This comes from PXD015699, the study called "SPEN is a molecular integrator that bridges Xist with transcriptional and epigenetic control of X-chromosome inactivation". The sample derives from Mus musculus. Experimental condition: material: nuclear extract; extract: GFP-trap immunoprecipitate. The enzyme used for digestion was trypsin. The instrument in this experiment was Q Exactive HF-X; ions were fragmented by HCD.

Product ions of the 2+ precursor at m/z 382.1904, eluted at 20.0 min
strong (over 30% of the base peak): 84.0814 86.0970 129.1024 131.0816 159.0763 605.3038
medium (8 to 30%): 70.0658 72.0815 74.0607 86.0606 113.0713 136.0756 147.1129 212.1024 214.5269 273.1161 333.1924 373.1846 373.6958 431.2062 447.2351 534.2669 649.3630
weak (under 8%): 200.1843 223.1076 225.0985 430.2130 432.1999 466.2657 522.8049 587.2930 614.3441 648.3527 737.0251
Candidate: GTASNWK (99%)
Mass error: +0.3 ppm; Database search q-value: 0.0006; Protein: Transcriptional repressor p66 alpha (Gatad2a, Q8CHY6); Protein positions: 574-580; Species: Mus musculus
Interpreted peaks:
m/z 74.0607: imm(T)
m/z 84.0814: imm(K-NH3)
m/z 129.1024: y1-H2O
m/z 131.0816: a2
m/z 147.1129: y1
m/z 159.0763: b2
m/z 212.1024: b3-H2O
m/z 333.1924: y2
m/z 373.1846: parent-H2O++
m/z 430.2130: y3-NH3
m/z 447.2351: y3
m/z 534.2669: y4
m/z 587.2930: y5-H2O
m/z 605.3038: y5